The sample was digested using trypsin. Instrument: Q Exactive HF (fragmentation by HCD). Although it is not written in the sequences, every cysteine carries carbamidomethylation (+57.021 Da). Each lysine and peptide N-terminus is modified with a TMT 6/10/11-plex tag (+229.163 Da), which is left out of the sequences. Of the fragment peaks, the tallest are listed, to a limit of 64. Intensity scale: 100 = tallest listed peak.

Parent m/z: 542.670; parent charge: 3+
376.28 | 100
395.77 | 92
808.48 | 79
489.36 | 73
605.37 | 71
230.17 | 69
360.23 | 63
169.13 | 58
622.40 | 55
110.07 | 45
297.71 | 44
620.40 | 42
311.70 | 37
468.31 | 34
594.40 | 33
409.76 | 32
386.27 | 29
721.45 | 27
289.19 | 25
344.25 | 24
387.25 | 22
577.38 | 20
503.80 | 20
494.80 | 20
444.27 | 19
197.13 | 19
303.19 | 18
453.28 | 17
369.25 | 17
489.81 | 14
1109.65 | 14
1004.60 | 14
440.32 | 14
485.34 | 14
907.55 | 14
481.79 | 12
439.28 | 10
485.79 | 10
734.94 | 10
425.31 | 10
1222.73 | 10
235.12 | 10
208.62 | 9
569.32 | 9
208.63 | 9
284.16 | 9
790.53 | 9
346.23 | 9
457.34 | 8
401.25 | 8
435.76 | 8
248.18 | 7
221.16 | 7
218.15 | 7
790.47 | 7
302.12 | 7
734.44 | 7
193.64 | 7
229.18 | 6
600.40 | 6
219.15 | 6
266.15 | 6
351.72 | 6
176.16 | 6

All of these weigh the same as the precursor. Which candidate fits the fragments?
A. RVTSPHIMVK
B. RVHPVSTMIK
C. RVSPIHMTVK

B, namely RVHPVSTMIK.

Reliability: almost certain, 99%
Annotation:
- 110.07: H immonium
- 169.13: internal-PV-CO
- 193.64: b(1)(2+)
- 197.13: internal-PV
- 230.17: intact tag
- 235.12: internal-HP
- 266.15: internal-PVS-H2O
- 284.16: internal-PVS
- 303.19: b(3)-NH3(2+)
- 311.70: b(3)(2+)
- 351.72: b(4)-NH3(2+)
- 360.23: b(4)(2+)
- 376.28: y(1)
- 386.27: b(1)
- 401.25: b(5)-NH3(2+)
- 409.76: b(5)(2+)
- 444.27: b(6)-H2O(2+)
- 453.28: b(6)(2+)
- 457.34: a(2)
- 468.31: b(2)-NH3
- 485.34: b(2)
- 489.36: y(2)
- 494.80: b(7)-H2O(2+)
- 503.80: b(7)(2+)
- 569.32: b(8)(2+)
- 594.40: a(3)
- 605.37: b(3)-NH3
- 620.40: y(3)
- 622.40: b(3)
- 721.45: y(4)
- 790.47: y(5)-H2O
- 808.48: y(5)
- 907.55: y(6)
- 1004.60: y(7)